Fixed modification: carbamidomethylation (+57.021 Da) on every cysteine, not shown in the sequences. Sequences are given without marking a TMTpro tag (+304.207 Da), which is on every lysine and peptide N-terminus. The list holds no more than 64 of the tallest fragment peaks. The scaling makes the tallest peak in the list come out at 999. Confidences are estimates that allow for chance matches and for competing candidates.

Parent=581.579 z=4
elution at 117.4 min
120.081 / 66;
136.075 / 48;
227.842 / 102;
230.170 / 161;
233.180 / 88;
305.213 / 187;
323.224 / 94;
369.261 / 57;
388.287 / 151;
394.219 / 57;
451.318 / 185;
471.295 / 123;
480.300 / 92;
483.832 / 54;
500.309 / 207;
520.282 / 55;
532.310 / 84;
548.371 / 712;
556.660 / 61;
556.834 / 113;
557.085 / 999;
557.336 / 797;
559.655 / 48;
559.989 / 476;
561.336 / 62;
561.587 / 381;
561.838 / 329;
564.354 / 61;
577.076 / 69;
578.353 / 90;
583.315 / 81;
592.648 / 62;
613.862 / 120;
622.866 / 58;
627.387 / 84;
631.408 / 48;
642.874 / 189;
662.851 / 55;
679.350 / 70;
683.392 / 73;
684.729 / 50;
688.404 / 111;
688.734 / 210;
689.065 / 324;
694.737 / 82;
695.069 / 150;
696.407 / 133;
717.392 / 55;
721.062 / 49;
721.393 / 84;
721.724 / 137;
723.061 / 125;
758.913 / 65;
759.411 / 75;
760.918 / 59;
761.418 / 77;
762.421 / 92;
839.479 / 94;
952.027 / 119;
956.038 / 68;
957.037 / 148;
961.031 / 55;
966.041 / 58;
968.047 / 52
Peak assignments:
557.09 parent-H3PO4^4
557.34 parent-H3PO4^4 M+1
548.37 y2
500.31 b3^2
642.87 b6^2
305.21 cleaved tag
451.32 y1
471.30 y6-H3PO4^2
613.86 y9-H3PO4^2
839.48 b10-H3PO4^2
578.35 b5^2
532.31 b9^3
577.08 parent-H2O^4
120.08 Imm-F
592.65 b10^3
369.26 b1^2
520.28 y6^2
662.85 y9^2
631.41 y3-H3PO4
Proposed peptide: KFDGVEGPRT(ph)PK [0.99]
Modified residues: phosphorylation on T10 | Chemical formula: C83[13C]21H171N20[15N]6O30P | Intensity explained: 45% | Source protein: La-related protein 1 (LARP1, Q6PKG0) | Organism: Homo sapiens | Measured neutral mass: 2322.287 Da

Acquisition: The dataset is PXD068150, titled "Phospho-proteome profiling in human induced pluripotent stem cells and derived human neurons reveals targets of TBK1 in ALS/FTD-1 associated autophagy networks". organism=Homo sapiens. Conditions of this sample: method: TMTpro 18-plex, Orbitrap HCD MS2. Proteins were cut into peptides with trypsin. Fragmentation method: HCD.